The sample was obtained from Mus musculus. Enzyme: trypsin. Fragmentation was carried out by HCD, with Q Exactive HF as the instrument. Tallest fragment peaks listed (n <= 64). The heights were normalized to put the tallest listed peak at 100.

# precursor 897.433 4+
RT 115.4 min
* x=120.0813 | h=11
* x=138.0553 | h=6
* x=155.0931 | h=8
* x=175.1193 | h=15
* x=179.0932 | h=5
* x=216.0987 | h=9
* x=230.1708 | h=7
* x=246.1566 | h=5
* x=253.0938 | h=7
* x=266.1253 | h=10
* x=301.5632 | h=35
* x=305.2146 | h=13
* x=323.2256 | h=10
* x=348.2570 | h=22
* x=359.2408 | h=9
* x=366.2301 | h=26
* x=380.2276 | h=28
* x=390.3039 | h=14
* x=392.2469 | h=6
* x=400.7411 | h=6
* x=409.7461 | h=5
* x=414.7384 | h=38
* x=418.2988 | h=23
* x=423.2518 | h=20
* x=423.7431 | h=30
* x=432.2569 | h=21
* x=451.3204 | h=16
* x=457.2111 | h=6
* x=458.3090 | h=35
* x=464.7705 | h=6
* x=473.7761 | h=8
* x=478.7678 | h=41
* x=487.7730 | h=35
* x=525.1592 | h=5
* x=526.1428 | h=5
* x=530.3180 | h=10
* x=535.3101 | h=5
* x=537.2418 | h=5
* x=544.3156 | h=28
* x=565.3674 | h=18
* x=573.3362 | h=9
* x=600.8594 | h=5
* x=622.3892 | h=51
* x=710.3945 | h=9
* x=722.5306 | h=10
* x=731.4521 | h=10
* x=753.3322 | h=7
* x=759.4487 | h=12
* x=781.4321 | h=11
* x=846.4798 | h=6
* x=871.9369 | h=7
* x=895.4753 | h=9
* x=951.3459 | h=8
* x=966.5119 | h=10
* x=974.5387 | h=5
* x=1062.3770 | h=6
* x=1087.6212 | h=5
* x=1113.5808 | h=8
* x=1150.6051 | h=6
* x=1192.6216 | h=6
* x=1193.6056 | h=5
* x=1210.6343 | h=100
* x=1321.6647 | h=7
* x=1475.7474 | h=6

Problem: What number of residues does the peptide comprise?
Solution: The peptide is 29 residues long.

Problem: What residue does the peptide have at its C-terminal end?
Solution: Arginine, R.

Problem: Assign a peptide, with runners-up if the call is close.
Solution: [+304.2071]-LFGHSQLLQS[+79.9663]DDDVGDHQPFANAHDVLAR (high)

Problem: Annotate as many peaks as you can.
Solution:
ion	m/z
imm(F)	120.08
y1	175.12
int. SQ	216.10
y2	246.16
int. DH	253.09
int. HQ	266.13
whole tag	305.21
y3	359.24
b4²⁺	380.23
a1	390.30
b5-H2O²⁺	414.74
b1	418.30
b5²⁺	423.74
y4	458.31
b6-H2O²⁺	478.77
b6²⁺	487.77
b7-H2O²⁺	535.31
b7²⁺	544.32
b2	565.37
y5	573.34
b8²⁺	600.86
b3	622.39
y6	710.39
a4	731.45
b4	759.45
y7	781.43
b5	846.48
b13-H3PO4²⁺	871.94
y8	895.48
y9	966.51
b6	974.54
b7	1087.62
y10	1113.58
y11-H2O	1192.62
y11-NH3	1193.61
y11	1210.63
y12-NH3	1321.66
y13	1475.75

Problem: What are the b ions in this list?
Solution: b1, b2, b3, b4, b5, b6, b7 and b8.

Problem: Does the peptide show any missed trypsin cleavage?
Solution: Zero.

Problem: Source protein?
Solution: Transmembrane protein 9B (Tmem9b, Q9JJR8), residues 134 to 162.